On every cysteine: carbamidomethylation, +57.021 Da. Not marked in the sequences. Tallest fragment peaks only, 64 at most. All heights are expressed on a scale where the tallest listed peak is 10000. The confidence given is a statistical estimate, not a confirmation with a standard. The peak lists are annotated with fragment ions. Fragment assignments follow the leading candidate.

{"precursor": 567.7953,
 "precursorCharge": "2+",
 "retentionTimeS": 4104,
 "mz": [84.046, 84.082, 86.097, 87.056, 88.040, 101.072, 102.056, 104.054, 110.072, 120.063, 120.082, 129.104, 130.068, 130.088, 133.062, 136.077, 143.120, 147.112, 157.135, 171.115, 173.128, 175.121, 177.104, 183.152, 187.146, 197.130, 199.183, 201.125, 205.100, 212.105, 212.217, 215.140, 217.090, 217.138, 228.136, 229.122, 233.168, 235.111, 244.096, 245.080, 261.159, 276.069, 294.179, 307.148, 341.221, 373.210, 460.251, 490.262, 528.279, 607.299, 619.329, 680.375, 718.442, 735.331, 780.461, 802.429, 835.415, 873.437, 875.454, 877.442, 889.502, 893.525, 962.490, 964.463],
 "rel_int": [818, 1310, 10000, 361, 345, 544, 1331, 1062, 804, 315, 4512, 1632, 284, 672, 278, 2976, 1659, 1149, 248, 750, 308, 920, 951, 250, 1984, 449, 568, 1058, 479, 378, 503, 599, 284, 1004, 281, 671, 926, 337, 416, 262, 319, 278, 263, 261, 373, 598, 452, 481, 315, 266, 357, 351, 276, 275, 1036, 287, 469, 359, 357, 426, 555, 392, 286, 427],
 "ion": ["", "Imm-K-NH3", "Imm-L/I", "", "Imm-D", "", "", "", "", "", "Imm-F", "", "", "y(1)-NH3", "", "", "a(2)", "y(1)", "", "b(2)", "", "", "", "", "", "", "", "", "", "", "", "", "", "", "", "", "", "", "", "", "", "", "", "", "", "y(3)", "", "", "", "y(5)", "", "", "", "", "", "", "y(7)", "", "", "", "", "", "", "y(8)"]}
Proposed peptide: GLEDLFSPEK (tentative)
Observed mass: 1133.576 Da

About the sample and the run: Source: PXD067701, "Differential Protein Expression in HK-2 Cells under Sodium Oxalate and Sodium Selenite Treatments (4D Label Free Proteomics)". Sample: Homo sapiens. For digestion, trypsin was used. Instrument = Q Exactive; fragmentation = HCD.